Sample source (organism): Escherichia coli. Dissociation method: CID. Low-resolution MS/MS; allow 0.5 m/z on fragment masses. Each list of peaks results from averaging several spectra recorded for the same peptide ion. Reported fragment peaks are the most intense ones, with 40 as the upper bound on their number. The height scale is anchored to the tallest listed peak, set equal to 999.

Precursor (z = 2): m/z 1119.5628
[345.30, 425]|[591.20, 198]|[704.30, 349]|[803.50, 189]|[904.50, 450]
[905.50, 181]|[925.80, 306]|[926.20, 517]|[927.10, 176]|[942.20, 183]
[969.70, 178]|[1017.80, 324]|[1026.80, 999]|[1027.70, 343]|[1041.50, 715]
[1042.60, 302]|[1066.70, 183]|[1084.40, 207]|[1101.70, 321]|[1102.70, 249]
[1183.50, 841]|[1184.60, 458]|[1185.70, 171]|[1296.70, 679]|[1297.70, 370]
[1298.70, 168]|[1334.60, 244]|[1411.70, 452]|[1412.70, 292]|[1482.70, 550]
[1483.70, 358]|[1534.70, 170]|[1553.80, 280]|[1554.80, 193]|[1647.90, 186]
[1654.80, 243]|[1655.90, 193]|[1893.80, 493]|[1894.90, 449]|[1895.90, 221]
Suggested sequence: ADNSPVTAADIAAHTVIMDGLR
Conf.: almost certain
Not ruled out: none
Calculated monoisotopic mass: 2237.1110 Da
Explained intensity: 82%
From protein: 3'(2'),5'-bisphosphate nucleotidase CysQ (cysQ, P22255)
Location: 32-53
Species: Escherichia coli
Stretches of unproven order: P5-V6, M18-D19, G20-R22
Fragment assignments:
[345.30, 425] <y3>|[591.20, 198] <y5>|[704.30, 349] <y6>|[803.50, 189] <y7>|[904.50, 450] <y8>
[905.50, 181] <y8 iso1>|[925.80, 306] <?>|[926.20, 517] <y18^2>|[927.10, 176] <?>|[942.20, 183] <b10>
[969.70, 178] <y19^2>|[1017.80, 324] <?>|[1026.80, 999] <y20^2>|[1027.70, 343] <?>|[1041.50, 715] <y9>
[1042.60, 302] <y9 iso1>|[1066.70, 183] <?>|[1084.40, 207] <y21^2>|[1101.70, 321] <?>|[1102.70, 249] <?>
[1183.50, 841] <y11>|[1184.60, 458] <y11 iso1>|[1185.70, 171] <?>|[1296.70, 679] <y12>|[1297.70, 370] <y12 iso1>
[1298.70, 168] <?>|[1334.60, 244] <b14>|[1411.70, 452] <y13>|[1412.70, 292] <y13 iso1>|[1482.70, 550] <y14>
[1483.70, 358] <y14 iso1>|[1534.70, 170] <b16>|[1553.80, 280] <y15>|[1554.80, 193] <y15 iso1>|[1647.90, 186] <b17>
[1654.80, 243] <y16>|[1655.90, 193] <y16 iso1>|[1893.80, 493] <b19>|[1894.90, 449] <b19 iso1>|[1895.90, 221] <?>